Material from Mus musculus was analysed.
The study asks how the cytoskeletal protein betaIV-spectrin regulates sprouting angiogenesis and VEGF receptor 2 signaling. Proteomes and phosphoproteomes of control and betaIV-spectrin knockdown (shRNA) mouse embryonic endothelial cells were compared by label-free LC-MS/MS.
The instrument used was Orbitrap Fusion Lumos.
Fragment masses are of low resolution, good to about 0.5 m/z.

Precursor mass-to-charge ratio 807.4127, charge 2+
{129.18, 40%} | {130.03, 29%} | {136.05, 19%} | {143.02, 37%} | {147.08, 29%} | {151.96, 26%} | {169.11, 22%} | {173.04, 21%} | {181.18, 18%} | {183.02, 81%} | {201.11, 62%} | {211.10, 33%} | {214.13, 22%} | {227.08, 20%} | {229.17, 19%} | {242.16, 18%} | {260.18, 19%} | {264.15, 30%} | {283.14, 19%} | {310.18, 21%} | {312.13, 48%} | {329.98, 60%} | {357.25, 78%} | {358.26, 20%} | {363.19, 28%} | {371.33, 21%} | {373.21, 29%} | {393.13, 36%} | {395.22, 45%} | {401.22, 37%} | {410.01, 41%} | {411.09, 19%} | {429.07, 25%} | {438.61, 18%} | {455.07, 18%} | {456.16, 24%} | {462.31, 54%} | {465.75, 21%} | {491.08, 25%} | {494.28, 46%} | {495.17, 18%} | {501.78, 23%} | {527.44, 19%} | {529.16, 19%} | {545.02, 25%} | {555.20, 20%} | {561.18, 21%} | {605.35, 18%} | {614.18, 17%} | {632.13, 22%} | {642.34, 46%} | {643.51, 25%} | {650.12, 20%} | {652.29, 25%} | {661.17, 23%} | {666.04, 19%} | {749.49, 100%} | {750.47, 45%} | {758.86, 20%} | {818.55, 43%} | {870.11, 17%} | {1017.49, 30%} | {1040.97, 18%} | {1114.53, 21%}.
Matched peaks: 129.18 y(1)-H2O; 147.08 y(1); 173.04 a(2); 183.02 b(2)-H2O; 201.11 b(2); 242.16 y(2)-H2O; 260.18 y(2); 312.13 b(3)-H2O; 329.98 b(3); 357.25 y(3); 358.26 y(3) iso1; 401.22 a(4); 410.01 y(8)-H3PO4 2+; 429.07 b(4); 456.16 y(4); 652.29 y(6); 749.49 y(7); 750.47 y(7) iso1; 818.55 y(8)-H3PO4; 1017.49 y(9); 1114.53 y(10)
Leading candidate: EAEVAPTS(+79.97)PPVVPLK (0.95)
Modifications: phosphorylation on S8
Cleavages seen: 11 of 14
Protein's organism: Mus musculus
Neutral mass: 1612.811 Da